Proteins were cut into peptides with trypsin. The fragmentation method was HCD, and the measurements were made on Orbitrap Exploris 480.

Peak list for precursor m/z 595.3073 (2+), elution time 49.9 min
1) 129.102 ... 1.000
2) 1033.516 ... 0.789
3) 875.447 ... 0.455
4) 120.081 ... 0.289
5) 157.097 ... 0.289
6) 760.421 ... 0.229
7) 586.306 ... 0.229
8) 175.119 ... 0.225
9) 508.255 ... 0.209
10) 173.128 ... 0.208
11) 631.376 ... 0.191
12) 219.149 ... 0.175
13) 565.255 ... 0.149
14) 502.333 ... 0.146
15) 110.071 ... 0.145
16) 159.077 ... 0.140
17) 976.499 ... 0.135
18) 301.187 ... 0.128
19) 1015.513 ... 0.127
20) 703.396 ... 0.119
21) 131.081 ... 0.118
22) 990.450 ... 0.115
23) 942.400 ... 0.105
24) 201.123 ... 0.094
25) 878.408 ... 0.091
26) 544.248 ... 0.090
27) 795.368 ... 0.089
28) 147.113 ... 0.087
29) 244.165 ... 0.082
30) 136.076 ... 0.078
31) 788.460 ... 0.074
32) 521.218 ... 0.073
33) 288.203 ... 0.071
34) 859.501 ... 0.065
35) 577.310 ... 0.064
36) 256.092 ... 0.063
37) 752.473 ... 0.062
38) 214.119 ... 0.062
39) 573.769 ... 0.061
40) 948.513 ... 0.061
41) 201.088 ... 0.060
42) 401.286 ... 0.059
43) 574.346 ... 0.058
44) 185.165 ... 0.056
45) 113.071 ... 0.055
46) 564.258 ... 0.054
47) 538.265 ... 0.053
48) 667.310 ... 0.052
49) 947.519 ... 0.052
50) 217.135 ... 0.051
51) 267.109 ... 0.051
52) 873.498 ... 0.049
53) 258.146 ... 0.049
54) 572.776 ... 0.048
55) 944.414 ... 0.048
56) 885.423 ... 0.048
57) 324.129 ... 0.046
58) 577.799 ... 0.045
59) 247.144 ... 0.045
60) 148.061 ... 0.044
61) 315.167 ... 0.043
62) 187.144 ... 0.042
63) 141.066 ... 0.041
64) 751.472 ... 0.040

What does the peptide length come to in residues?
Its length is 11 residues.

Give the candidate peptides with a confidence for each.
- GVGTDEETLIR: 99%

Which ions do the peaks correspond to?
129.102 = a2; 131.081 = int(GT-CO); 141.066 = int(GT-H2O); 157.097 = b2; 159.077 = int(GT); 175.119 = y1; 214.119 = b3; 258.146 = int(VGT); 288.203 = y2; 315.167 = b4; 401.286 = y3; 502.333 = y4; 508.255 = y9-H2O++; 586.306 = precursor-H2O++; 631.376 = y5; 760.421 = y6; 875.447 = y7; 976.499 = y8; 1033.516 = y9